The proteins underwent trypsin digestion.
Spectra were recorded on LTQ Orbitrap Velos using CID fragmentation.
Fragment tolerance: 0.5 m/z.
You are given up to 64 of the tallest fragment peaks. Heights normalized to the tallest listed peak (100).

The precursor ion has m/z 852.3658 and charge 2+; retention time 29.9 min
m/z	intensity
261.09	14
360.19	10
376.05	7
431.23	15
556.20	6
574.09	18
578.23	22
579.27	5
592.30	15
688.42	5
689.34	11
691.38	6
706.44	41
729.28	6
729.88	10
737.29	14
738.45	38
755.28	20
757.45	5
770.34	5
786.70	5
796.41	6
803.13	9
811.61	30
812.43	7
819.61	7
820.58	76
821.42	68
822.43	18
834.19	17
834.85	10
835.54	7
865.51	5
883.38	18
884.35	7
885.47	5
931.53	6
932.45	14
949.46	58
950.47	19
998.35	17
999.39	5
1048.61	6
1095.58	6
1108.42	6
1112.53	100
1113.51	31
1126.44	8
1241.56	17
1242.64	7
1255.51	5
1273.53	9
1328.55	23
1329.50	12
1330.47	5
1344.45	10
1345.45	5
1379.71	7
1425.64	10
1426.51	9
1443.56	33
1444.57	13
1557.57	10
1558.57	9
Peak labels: 261.09 -> y2; 360.19 -> y3; 431.23 -> y4; 578.23 -> y5; 706.44 -> y6; 821.42 -> y7; 949.46 -> y8; 1112.53 -> y9; 1241.56 -> y10; 1328.55 -> y11; 738.45 -> y12++; 376.05 -> b3; 592.30 -> b5; 755.28 -> b6; 883.38 -> b7; 998.35 -> b8; 1126.44 -> b9; 1273.53 -> b10; 1344.45 -> b11; 1443.56 -> b12; 1557.57 -> b13; 688.42 -> y6-H2O; 689.34 -> y6-NH3; 931.53 -> y8-H2O; 932.45 -> y8-NH3; 1095.58 -> y9-NH3; 729.28 -> y12-H2O++; 574.09 -> b5-H2O; 737.29 -> b6-H2O; 1108.42 -> b9-H2O; 1255.51 -> b10-H2O; 1425.64 -> b12-H2O; 579.27 -> y5 M+1; 822.43 -> y7 M+1; 884.35 -> b7 M+1; 950.47 -> y8 M+1; 999.39 -> b8 M+1; 1113.51 -> y9 M+1; 1242.64 -> y10 M+1; 1329.50 -> y11 M+1; 1345.45 -> b11 M+1; 1444.57 -> b12 M+1; 1558.57 -> b13 M+1
Proposed sequence: LDM[Oxidation]SEYQDQM[Oxidation]AVNK (prob. 0.99)
Formula: C69H110N18O28S2
Calculated mass: 1702.7178 Da
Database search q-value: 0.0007